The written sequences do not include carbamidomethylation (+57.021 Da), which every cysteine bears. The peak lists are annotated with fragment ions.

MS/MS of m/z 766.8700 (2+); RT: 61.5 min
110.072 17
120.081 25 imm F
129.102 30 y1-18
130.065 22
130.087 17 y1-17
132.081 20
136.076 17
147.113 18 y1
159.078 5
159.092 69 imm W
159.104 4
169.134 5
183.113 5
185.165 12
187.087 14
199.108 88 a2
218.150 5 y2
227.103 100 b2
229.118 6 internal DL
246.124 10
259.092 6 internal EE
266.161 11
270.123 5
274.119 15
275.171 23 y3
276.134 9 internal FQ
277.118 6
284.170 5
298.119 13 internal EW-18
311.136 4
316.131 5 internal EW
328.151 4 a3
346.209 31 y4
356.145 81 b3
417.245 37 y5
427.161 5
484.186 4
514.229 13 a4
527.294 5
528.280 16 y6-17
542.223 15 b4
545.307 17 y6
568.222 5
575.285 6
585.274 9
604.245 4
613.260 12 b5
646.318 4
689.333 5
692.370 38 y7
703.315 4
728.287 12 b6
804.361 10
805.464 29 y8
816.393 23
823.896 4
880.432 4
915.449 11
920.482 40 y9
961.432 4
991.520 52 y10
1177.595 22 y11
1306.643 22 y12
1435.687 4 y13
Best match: PEEWADLFQAAGAK [very strong, 99%]
Molecular formula: C70H101N17O22
Backbone bonds with an ion: 13 of 13
Protein's organism: Homo sapiens

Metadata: Sample organism: Homo sapiens. Tandem mass spectra were obtained by HCD.